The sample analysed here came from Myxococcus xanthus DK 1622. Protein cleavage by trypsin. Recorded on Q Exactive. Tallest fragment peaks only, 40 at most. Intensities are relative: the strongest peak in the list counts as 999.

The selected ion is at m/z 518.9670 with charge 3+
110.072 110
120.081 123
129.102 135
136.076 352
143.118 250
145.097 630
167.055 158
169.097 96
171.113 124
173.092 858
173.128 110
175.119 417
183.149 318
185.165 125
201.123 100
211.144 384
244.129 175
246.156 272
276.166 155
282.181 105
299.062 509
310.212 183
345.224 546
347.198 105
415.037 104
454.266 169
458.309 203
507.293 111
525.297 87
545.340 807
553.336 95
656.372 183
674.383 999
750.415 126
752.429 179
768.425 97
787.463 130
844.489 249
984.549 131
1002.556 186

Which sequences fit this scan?
1. TAAPLVGTGIESIVAR, high

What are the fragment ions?
143.118	int GI-CO
145.097	a2
169.097	int AP
171.113	int GI
173.092	b2
173.128	int SI-CO
175.119	y1
183.149	int PL-CO
201.123	int SI
211.144	int PL
244.129	b3
246.156	y2
282.181	int APL
310.212	int PLV
345.224	y3
454.266	b5
458.309	y4
545.340	y5
553.336	b6
674.383	y6
750.415	b9-H2O
768.425	b9
787.463	y7
844.489	y8
984.549	y10-H2O
1002.556	y10

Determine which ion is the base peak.
The peak at m/z 674.383 is assigned to y6, which represents the last 6 residues (ESIVAR), charge 1+.

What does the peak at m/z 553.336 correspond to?
The peak at m/z 553.336 comes from b6, that is, the first 6 residues (TAAPLV), charge 1+.

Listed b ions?
b2, b3, b5, b6 and b9.